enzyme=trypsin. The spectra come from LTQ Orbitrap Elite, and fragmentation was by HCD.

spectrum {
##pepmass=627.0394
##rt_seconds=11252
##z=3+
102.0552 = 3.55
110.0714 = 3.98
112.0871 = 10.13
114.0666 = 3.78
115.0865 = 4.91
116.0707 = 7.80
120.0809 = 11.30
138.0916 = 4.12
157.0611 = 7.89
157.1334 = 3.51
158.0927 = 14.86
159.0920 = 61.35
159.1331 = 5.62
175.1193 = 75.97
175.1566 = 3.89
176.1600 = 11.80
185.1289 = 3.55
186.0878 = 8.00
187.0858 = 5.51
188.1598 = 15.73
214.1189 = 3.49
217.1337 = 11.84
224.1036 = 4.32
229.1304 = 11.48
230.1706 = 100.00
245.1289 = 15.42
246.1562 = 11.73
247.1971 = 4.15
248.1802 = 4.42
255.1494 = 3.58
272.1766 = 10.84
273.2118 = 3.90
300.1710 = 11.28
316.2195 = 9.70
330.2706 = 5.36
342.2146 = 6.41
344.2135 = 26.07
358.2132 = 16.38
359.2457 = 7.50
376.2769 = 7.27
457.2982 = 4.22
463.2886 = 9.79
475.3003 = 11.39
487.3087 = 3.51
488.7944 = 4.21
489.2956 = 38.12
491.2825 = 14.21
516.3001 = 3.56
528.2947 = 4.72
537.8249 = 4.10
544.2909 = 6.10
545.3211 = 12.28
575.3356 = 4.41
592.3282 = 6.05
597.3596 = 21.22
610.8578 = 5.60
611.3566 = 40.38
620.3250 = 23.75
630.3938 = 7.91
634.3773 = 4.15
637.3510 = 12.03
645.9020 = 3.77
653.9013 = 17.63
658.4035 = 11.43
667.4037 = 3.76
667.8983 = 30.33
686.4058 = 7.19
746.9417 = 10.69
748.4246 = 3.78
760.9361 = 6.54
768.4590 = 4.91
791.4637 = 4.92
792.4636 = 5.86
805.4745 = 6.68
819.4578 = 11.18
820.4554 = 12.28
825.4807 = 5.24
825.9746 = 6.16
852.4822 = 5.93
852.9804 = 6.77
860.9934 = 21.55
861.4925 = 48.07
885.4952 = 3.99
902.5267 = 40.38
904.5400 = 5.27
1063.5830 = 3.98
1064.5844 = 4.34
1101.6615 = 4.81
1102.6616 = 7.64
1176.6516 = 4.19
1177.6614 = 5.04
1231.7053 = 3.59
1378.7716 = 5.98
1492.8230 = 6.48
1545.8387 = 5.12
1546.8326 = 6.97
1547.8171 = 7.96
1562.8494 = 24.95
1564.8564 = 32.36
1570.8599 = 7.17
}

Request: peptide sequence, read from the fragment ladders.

Converting the precursor at m/z 627.0394 (3+) to neutral mass gives 1878.096 Da.

y series from the C-terminal end, starting value H2O + H+ (19.018):
y1 175.1193: +156.1015 = R
y2 246.1562: +71.0369 = A
y4 545.3211: +299.1649 = possibly L/I + W (order not shown)
y5 658.4035: +113.0824 = L/I
y6 805.4745: +147.0710 = F
y7 902.5267: +97.0522 = P
Remainder from the last y ion to MH+: 976.58 = a gap, not read here

b series (read from the N-terminus; start 1.007, a proton):
b1 344.2135: +343.2062 = N with the terminal +229.16
b2 491.2825: +147.0690 = F
b3 620.3250: +129.0425 = E

Between the cleavages of b 620.3250 and y 902.5267, by the precursor mass: 357.26 = K(+229.16)

These singly charged ions give only part of the sequence: [+229.1629]-NFEK[+229.1629]PFL<299.1649>AR. Any L could be I.

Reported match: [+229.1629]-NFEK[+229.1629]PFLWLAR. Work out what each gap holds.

Gap 299.1649 -> WL (299.163)
The peptide's calculated mass is 1878.092 Da.

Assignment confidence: very high
Assigned peaks:
ion	m/z
y1	175.1193
y2	246.1562
y4	545.3211
y5	658.4035
y6	805.4745
y7	902.5267
y8++	630.3938
y10++	768.4590
b1	344.2135
b2	491.2825
b3	620.3250
b4++	489.2956
b5++	537.8249
b6++	611.3566
b7++	667.8983
b8++	760.9361
y1-NH3	158.0927
y2-NH3	229.1304
y3-NH3	342.2146
y4-NH3	528.2947
y7-NH3	885.4952
y9-NH3++	686.4058
a1	316.2195
a2	463.2886
a3	592.3282
internal-LA-CO	157.1334
internal-LA	185.1289
internal-PF-CO	217.1337
internal-PF	245.1289
internal-LW-CO	272.1766
internal-LW	300.1710
internal-PFL	358.2132
internal-EK[+229.1629]	487.3087
internal-PFLW	544.2909
internal-FEK[+229.1629]	634.3773
Imm-E	102.0552
Imm-R-NH3	112.0871
Imm-F	120.0809
Imm-W	159.0920
cleaved tag	230.1706